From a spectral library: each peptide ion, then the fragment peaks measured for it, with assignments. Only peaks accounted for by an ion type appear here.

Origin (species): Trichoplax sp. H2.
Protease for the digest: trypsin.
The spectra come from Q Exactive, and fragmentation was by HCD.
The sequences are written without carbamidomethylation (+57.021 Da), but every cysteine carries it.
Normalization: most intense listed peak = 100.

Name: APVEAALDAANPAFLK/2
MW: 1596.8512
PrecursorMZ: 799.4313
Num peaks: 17
120.081 100 immonium F
130.086 36 y1-NH3
141.101 56 a2
147.112 83 y1
169.097 72 b2
169.133 35 internal-PV-CO
197.128 55 internal-PV
250.154 29 b3-H2O
260.196 30 y2
268.167 31 b3
326.170 42 internal-PVE
397.207 74 b4
575.352 55 y5
831.478 53 y8
946.494 72 y9
1059.581 46 y10
1130.631 37 y11
Probability correct: 0.99

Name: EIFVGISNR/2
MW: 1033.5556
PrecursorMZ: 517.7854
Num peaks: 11
72.081 13 immonium V
84.045 7 immonium E-H2O
86.097 100 immonium L/I
120.081 25 immonium F
175.119 7 y1
215.139 17 a2
243.133 7 b2
372.190 5 b3-H2O
546.298 24 b5
645.364 7 y6
792.432 9 y7
Probability correct: 0.99